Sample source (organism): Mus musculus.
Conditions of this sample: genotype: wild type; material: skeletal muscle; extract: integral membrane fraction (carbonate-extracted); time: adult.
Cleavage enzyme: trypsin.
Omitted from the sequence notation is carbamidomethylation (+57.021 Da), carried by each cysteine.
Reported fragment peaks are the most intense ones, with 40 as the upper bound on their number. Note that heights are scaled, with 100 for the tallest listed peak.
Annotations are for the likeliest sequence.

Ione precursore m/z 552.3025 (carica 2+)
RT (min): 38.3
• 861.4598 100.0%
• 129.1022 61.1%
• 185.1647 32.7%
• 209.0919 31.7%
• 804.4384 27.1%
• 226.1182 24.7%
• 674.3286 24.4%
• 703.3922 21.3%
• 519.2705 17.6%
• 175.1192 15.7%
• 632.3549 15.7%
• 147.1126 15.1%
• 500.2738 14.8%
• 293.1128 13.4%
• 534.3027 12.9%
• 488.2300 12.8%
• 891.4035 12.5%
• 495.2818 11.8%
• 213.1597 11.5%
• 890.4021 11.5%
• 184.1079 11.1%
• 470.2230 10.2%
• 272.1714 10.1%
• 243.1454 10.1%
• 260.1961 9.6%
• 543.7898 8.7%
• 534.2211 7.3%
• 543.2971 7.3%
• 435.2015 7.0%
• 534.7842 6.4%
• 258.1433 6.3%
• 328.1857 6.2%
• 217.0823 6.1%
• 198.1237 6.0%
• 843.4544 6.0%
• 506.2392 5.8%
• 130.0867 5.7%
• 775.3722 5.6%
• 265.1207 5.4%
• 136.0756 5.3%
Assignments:
ion	m/z
y1 +R	175.12
y4 +AIC	519.27
y5 +I	632.35
y6 +A	703.39
y7 +T	804.44
y8 +G	861.46
y9(2+) +K	495.28
b2 +NK	243.15
y8-18	843.45
b2-17	226.12
a3	272.17
precursor-18(2+)	543.30
precursor-17(2+)	543.79
Peptide: NKGTAIAICR (prob. 99%)
Chemical formula: C45H82N16O14S
Matched intensity: 43%
Bond coverage: 7 of 9
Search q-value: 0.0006
Protein's organism: Mus musculus
Termini: one end was not made by the enzyme
Residues the ladder does not order: A7-C9